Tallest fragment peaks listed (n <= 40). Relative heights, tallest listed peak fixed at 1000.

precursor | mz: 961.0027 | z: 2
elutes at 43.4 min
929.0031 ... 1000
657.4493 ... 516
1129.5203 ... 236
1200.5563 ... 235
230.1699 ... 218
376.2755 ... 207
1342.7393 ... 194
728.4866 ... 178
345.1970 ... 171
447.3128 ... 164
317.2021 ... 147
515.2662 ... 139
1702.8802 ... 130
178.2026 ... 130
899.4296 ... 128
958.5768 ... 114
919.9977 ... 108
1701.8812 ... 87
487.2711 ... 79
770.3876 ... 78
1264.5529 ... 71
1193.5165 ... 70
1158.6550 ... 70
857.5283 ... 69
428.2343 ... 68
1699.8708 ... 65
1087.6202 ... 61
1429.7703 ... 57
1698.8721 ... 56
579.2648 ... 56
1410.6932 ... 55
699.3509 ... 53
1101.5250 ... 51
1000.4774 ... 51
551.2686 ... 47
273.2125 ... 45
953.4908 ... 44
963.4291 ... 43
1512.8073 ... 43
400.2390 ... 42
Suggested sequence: [+229.1629]-DM[+15.9949]SPSAETEAPLAK[+229.1629] (confidence 0.99)
Modifications: a TMT 6/10/11-plex tag on the N-terminus, oxidation on M2 and a TMT 6/10/11-plex tag on K14
Formula: C76[13C]8H139N17[15N]2O29S
Cleavages seen: 11 of 13
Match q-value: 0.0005
From protein: Microtubule-associated protein 4 (Map4, P27546)
Location: 515-528
Precursor neutral mass: 1919.991 Da
Fragment ions: cleaved tag = 230.1699 | a1 = 317.2021 | b1 = 345.1970 | y1 = 376.2755 | b2-CH4SO = 428.2343 | y2 = 447.3128 | b3-CH4SO = 515.2662 | a3 = 551.2686 | b3 = 579.2648 | y4 = 657.4493 | b5-CH4SO = 699.3509 | y5 = 728.4866 | b6-CH4SO = 770.3876 | y6 = 857.5283 | b7-CH4SO = 899.4296 | precursor-CH4SO 2+ = 929.0031 | y7 = 958.5768 | b7 = 963.4291 | b8-CH4SO = 1000.4774 | y8 = 1087.6202 | b9-CH4SO = 1129.5203 | y9 = 1158.6550 | b9 = 1193.5165 | b10-CH4SO = 1200.5563 | b10 = 1264.5529 | y11 = 1342.7393 | b12-CH4SO = 1410.6932 | y12 = 1429.7703 | y13-CH4SO = 1512.8073

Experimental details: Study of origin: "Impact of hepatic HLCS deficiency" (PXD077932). Species sampled: Mus musculus. Sample details: run type: fraction series; material: liver; genotype: Hlcs floxed; time: 24 h fasted; tmt mix: eGFP-injected control and iCre-injected Hlcs liver knockout; fraction: 22. Enzyme: trypsin. Note that the data were acquired on Orbitrap Fusion Lumos with HCD fragmentation.